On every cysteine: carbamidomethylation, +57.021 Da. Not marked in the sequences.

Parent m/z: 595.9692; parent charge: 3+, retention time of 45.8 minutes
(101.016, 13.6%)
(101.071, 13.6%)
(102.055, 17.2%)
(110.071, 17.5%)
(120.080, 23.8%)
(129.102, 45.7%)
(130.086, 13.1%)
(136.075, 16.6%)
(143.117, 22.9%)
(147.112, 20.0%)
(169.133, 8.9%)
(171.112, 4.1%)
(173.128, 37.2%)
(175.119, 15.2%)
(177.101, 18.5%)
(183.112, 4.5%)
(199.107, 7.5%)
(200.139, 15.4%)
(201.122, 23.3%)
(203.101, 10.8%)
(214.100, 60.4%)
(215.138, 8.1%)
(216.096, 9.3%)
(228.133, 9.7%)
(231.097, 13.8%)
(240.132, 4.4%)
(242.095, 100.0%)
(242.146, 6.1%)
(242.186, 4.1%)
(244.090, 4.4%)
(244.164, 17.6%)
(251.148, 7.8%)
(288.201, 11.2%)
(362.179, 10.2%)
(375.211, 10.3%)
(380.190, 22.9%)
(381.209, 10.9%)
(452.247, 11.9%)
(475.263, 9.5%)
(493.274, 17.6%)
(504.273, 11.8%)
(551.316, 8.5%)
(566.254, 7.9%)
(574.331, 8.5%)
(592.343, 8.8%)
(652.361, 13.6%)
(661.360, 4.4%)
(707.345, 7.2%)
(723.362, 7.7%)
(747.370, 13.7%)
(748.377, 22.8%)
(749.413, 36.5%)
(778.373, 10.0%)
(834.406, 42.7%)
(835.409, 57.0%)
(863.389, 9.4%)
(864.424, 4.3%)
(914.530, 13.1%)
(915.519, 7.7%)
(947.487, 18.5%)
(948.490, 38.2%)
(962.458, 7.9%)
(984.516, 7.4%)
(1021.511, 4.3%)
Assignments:
147.112: y1+
381.209: y3+
452.247: y4+
551.316: y5+
652.361: y6+
749.413: y7+
375.211: y7++
380.190: b3+
493.274: b4+
592.343: b5+
129.102: y1-H2O+
130.086: y1-NH3+
362.179: b3-H2O+
475.263: b4-H2O+
574.331: b5-H2O+
661.360: b6-H2O+
102.055: a1+
215.138: a2+
110.071: imm. H
120.080: imm. F
Top hit: EIHLVSNEDPTVASFK
Assignment confidence: 0.99
Lower-ranked matches: none found
Modifications: none
Theoretical neutral mass: 1784.8945 Da
Mass error: -4.9 ppm
Share of listed intensity explained: 30%
Bonds covered: 9 of 15
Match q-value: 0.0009
From protein: Protein mono-ADP-ribosyltransferase PARP9 (Parp9, Q8CAS9)
Location: 276-291
Measured neutral mass: 1784.886 Da
Order taken from the database: E1-H3, S6-D9, S14-F15

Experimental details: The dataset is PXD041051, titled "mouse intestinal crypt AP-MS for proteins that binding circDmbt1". Sample organism: Mus musculus. Protein digestion was performed with trypsin. Fragment spectra were generated by HCD and measured on Q Exactive.